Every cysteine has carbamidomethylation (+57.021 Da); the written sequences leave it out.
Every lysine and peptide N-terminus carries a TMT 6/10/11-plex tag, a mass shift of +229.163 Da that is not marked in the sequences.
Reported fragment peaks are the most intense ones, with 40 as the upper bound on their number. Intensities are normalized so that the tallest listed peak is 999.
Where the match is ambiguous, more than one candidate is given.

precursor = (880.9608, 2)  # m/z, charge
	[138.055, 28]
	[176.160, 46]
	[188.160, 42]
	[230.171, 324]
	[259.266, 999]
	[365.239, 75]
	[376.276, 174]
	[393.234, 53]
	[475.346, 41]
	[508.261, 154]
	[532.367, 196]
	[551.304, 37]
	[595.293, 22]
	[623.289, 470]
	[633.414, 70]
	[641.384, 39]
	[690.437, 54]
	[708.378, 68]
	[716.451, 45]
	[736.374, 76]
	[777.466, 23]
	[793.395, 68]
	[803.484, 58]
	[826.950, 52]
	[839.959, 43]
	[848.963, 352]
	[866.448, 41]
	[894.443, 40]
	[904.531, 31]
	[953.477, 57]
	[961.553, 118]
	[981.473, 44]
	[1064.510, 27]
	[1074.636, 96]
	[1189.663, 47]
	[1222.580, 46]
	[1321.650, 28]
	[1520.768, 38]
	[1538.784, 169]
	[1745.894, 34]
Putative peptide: YDDIGTSM[Oxidation]TGVK [99%]
Modifications: oxidation on M8
Molecular formula: C70[13C]8H127N15[15N]2O26S
Monoisotopic mass: 1759.9068 Da
Source protein: Glycine betaine-binding protein OpuAC (opuAC, P46922)
Protein's organism: Bacillus subtilis
Neutral mass: 1759.907 Da
Peak labels:
230.171 → whole tag
365.239 → a1
376.276 → y1
393.234 → b1
475.346 → y2
508.261 → b2
532.367 → y3
595.293 → a3
623.289 → b3
633.414 → y4
708.378 → a4
716.451 → y5-64
736.374 → b4
793.395 → b5
803.484 → y6-64
848.963 → prec-64(2+)
866.448 → a6
894.443 → b6
904.531 → y7-64
953.477 → a7
961.553 → y8-64
981.473 → b7
1064.510 → b8-64
1074.636 → y9-64
1189.663 → y10-64
1222.580 → b10-64
1321.650 → b11-64

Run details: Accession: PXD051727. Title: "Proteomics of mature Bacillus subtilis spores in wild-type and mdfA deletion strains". Sampled organism(s): Bacillus subtilis PY79. Protease used: trypsin. Mass spectrometer: Orbitrap Fusion.